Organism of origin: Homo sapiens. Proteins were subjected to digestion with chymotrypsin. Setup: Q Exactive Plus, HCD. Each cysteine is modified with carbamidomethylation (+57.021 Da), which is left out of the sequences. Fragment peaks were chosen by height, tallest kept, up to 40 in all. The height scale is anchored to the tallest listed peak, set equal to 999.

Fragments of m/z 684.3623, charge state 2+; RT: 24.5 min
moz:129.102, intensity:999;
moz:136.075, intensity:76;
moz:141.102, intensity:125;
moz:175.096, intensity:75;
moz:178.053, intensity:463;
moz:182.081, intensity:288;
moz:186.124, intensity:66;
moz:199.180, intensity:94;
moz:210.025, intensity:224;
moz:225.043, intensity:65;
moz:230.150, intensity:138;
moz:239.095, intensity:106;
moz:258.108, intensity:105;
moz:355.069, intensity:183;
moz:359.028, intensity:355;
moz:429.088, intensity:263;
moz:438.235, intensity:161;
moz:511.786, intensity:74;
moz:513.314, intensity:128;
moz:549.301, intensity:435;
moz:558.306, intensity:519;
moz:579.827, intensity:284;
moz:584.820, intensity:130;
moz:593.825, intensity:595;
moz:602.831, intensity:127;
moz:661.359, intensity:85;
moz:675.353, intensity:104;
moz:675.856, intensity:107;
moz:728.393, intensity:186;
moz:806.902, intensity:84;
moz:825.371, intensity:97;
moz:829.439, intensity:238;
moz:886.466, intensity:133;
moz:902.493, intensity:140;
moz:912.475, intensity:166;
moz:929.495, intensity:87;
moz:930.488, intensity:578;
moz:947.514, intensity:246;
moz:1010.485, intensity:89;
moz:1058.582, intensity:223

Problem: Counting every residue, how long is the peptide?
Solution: Residue count: 12.

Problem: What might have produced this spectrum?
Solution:
1. LIRESETTKGAY: secure

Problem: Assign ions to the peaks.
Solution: 182.081: y(1), 438.235: y(4), 728.393: b(6), 829.439: b(7), 930.488: b(8), 1058.582: b(9), 558.306: b(10)^2, 593.825: b(11)^2, 912.475: b(8)-H2O, 549.301: b(10)-H2O^2, 584.820: b(11)-H2O^2, 199.180: a(2), 902.493: a(8), 675.353: precursor-H2O^2, 186.124: int KG, 230.150: int TK, 136.075: immonium Y, 675.856: precursor-H2O^2 13C

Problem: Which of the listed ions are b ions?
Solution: b6, b7, b8, b9, b10 and b11.

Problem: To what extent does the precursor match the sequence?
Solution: The m/z calculates to 684.3619, so the error is +0.6 ppm.